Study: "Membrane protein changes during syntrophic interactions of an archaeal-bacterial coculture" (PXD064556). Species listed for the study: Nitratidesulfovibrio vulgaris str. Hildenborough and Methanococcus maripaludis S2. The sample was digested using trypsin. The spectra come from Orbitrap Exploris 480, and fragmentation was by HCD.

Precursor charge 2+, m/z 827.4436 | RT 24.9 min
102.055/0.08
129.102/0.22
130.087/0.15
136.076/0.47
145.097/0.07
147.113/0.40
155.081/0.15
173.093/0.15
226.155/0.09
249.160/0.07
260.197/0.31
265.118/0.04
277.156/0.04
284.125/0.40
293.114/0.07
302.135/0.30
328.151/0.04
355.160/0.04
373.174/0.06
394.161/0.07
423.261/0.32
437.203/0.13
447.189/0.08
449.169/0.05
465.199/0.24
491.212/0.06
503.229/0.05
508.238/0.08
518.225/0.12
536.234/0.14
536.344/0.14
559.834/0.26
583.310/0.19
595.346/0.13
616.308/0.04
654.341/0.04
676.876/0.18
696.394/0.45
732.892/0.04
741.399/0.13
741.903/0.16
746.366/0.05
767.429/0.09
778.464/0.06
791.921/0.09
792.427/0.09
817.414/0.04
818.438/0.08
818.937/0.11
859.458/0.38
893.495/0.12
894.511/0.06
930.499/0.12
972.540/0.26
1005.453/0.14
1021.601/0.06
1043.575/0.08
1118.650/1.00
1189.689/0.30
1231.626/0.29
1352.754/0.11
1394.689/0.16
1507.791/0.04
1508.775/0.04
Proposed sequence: ATEYAPKDEIIYIK (prob. 99%)
Error: +3.9 ppm
Bond coverage: 13 of 13
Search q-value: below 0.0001
Source protein: Acetyl-CoA C-acetyltransferase (MMP1212, Q6LXY2)
Precursor neutral mass: 1652.873 Da
Order not shown by the fragments: none
Fragment ions: y9 (1118.650), imm(Y) (136.076), PKDEII internal (696.394), y1 (147.113), b3-H2O (284.125), y3 (423.261), y2 (260.197), b3 (302.135), y10 (1189.689), b11 (1231.626), y9++ (559.834), b4 (465.199), y1-H2O (129.102), PKDEI internal (583.310), y11++ (676.876), b12 (1394.689), y12++ 13C (741.903), y1-NH3 (130.087), b2-H2O (155.081), b2 (173.093), b9 (1005.453), b5 (536.234), y4 (536.344), y10++ (595.346), y12++ (741.399), a4 (437.203), b5-H2O (518.225), y7 (893.495), y11 (1352.754), parent-NH3++ (818.937), PK internal (226.155), y13++ 13C (792.427), y13++ (791.921), parent-H2O++ (818.438), a5 (508.238), imm(E) (102.055), b4-H2O (447.189), TEY internal (394.161), IY-CO internal (249.160), EY internal (293.114), a2 (145.097), y8 (1021.601), y6 (778.464), KDE internal (373.174), b9++ (503.229), y12-NH3++ (732.892), EY-CO internal (265.118), b13 (1507.791), KDE-H2O internal (355.160), IY internal (277.156), b11++ (616.308)